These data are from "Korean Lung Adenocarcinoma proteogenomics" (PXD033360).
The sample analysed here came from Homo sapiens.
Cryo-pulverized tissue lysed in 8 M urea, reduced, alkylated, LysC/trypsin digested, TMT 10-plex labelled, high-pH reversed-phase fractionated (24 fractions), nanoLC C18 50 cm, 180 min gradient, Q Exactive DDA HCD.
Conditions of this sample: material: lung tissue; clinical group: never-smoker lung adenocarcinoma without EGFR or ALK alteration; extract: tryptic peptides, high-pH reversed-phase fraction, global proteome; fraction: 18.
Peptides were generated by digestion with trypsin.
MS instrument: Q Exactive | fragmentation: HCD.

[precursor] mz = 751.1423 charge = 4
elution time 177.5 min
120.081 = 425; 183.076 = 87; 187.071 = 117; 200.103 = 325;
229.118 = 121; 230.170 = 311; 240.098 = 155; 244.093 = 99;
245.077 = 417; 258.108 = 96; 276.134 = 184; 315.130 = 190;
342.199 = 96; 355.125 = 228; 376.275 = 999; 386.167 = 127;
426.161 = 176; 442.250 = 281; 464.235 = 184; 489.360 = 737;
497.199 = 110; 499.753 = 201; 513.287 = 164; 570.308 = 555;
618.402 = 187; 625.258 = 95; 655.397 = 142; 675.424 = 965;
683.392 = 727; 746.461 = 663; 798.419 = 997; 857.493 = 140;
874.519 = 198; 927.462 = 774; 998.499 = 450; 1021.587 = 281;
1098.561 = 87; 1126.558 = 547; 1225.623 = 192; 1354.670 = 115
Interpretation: [+229.1629]-PDAGIDEAQVEQDAQALFQAGELK[+229.1629], 99%
Elemental formula: C125[13C]8H211N31[15N]2O45
Error: -1.5 ppm
Backbone bonds with an ion: 17 of 23
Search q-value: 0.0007
Species: Homo sapiens
Precursor neutral mass: 3000.540 Da
Cleavage: one end was not made by the enzyme
Order not shown by the fragments: P1-D2, Q12-L17
Explained peaks:
| m/z | ion |
|---|---|
| 120.081 | imm F |
| 187.071 | int DA |
| 200.103 | int AQ |
| 229.118 | int ID |
| 230.170 | tag ion |
| 240.098 | int EQ-H2O |
| 244.093 | int QD |
| 245.077 | int DE |
| 258.108 | int EQ |
| 276.134 | int FQ |
| 315.130 | int QDA |
| 376.275 | y1+ |
| 386.167 | int DAQA |
| 442.250 | b2+ |
| 489.360 | y2+ |
| 513.287 | b3+ |
| 570.308 | b4+ |
| 618.402 | y3+ |
| 655.397 | a5+ |
| 675.424 | y4+ |
| 683.392 | b5+ |
| 746.461 | y5+ |
| 798.419 | b6+ |
| 857.493 | y6-NH3+ |
| 874.519 | y6+ |
| 927.462 | b7+ |
| 998.499 | b8+ |
| 1021.587 | y7+ |
| 1098.561 | a9+ |
| 1126.558 | b9+ |
| 1225.623 | b10+ |
| 1354.670 | b11+ |